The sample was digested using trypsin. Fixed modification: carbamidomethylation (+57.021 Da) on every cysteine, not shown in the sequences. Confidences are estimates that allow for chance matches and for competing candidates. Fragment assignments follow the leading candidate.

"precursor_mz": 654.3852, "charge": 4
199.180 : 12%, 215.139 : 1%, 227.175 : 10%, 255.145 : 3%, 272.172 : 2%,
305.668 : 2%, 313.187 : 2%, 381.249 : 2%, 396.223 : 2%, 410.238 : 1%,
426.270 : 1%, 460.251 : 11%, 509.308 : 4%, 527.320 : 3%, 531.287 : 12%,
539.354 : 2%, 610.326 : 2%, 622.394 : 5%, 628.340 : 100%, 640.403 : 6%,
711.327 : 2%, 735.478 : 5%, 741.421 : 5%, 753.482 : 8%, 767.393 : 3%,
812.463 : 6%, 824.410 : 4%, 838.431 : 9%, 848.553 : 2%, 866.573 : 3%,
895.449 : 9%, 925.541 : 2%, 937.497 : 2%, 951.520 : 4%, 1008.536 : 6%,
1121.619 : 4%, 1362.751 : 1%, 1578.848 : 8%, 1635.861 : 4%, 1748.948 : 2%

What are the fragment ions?
272.172 → y2
460.251 → y4
531.287 → y5
628.340 → y6
741.421 → y7
812.463 → y8
925.541 → y9
1578.848 → y15
1635.861 → y16
1748.948 → y17
227.175 → b2
640.403 → b7
753.482 → b8
866.573 → b9
255.145 → y2-NH3
610.326 → y6-H2O
305.668 → y6-H2O^2
622.394 → b7-H2O
735.478 → b8-H2O
848.553 → b9-H2O
199.180 → a2
215.139 → LT internal
313.187 → PSK internal
381.249 → LLGP internal
410.238 → PPSK internal

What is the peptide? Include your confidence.
1. LLLTAGALLLGPPSKDELALPATSPR (0.99)